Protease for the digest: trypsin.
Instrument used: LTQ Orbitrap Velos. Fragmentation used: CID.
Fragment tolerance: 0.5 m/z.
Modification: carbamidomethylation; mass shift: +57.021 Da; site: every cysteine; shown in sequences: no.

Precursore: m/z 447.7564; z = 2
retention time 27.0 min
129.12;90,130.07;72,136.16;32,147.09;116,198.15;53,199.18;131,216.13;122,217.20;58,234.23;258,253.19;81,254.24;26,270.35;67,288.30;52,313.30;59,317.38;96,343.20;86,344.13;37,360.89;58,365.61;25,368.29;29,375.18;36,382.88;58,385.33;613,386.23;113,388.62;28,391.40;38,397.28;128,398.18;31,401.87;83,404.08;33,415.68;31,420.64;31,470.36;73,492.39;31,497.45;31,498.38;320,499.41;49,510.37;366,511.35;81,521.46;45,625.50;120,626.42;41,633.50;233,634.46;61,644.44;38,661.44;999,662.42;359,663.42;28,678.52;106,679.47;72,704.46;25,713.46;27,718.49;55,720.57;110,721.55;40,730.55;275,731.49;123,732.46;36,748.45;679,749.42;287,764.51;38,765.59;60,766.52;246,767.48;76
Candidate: IRDIYSK
Probability: 0.99
PTMs: none
Formula: C40H67N11O12
Calculated mass: 893.4971 Da
Explained intensity: 70%
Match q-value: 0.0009
Neutral mass: 893.498 Da
What each peak is: 129.12 -> y1-H2O | 136.16 -> Imm-Y | 147.09 -> y1 | 216.13 -> y2-H2O | 234.23 -> y2 | 253.19 -> b2-NH3 | 270.35 -> b2 | 368.29 -> b3-NH3 | 385.33 -> b3 | 386.23 -> b3 iso1 | 397.28 -> y3 | 398.18 -> y3 iso1 | 470.36 -> a4 | 492.39 -> y4-H2O | 498.38 -> b4 | 499.41 -> b4 iso1 | 510.37 -> y4 | 511.35 -> y4 iso1 | 625.50 -> y5 | 626.42 -> y5 iso1 | 644.44 -> b5-NH3 | 661.44 -> b5 | 662.42 -> b5 iso1 | 730.55 -> b6-H2O | 731.49 -> b6-H2O iso1 | 748.45 -> b6 | 749.42 -> b6 iso1 | 764.51 -> y6-NH3